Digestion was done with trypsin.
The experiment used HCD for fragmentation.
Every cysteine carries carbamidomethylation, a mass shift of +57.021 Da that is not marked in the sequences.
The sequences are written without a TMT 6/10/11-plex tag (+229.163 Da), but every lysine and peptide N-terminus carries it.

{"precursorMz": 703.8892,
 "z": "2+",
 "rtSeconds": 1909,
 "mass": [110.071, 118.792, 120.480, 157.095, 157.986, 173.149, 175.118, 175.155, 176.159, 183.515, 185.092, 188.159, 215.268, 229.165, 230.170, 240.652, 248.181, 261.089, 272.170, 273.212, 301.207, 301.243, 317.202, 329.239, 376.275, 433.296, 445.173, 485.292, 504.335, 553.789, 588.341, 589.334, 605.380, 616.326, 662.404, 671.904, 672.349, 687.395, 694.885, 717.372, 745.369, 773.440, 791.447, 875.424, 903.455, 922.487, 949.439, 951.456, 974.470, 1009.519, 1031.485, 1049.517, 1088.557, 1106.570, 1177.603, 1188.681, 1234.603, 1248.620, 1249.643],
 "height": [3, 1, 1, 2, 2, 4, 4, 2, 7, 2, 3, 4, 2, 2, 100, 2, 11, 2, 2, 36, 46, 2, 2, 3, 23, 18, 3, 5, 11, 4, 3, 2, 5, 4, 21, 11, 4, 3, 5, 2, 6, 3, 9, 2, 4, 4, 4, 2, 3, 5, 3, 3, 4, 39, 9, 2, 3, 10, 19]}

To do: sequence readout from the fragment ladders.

A neutral mass of 1405.764 Da follows from the precursor at m/z 703.8892 with charge 2+.

The y series is read from the C-terminus and starts from water plus a proton (19.018):
y1 376.275: +357.257 = K(+229.16)
y2 433.296: +57.021 = G
y3 504.335: +71.039 = A
y4 605.380: +101.045 = T
y5 662.404: +57.024 = G
y6 791.447: +129.043 = E
y7 922.487: +131.040 = M
y8 1009.519: +87.032 = S
y9 1106.570: +97.051 = P
Final y -> MH+: 300.20 = A with the terminal +229.16

b series read N-terminus first; origin at a proton (1.007):
b1 301.207: +300.200 = A with the terminal +229.16
b3 485.292: +184.085 = a gap consistent with P + S
b4 616.326: +131.034 = M
b5 745.369: +129.043 = E
b? 974.470: +229.101 = a gap consistent with Q + T
The whole peptide (MH+ - H2O) lies 414.29 above the last b ion, matching a gap consistent with G + K(+229.16)

The peptide that matches is APSMEGTAGK, with a calculated mass of 1405.764 Da.

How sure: 99%
Peak annotations: 157.095 [int. PS-CO] | 185.092 [int. PS] | 230.170 [tag ion] | 261.089 [int. ME] | 273.212 [a1+] | 301.207 [b1+] | 376.275 [y1+] | 433.296 [y2+] | 445.173 [int. PSME] | 485.292 [b3+] | 504.335 [y3+] | 553.789 [y9++] | 588.341 [a4+] | 605.380 [y4+] | 616.326 [b4+] | 662.404 [y5+] | 694.885 [p-H2O++] | 745.369 [b5+] | 773.440 [y6-H2O+] | 791.447 [y6+] | 922.487 [y7+] | 974.470 [b8+] | 1009.519 [y8+] | 1088.557 [y9-H2O+] | 1106.570 [y9+]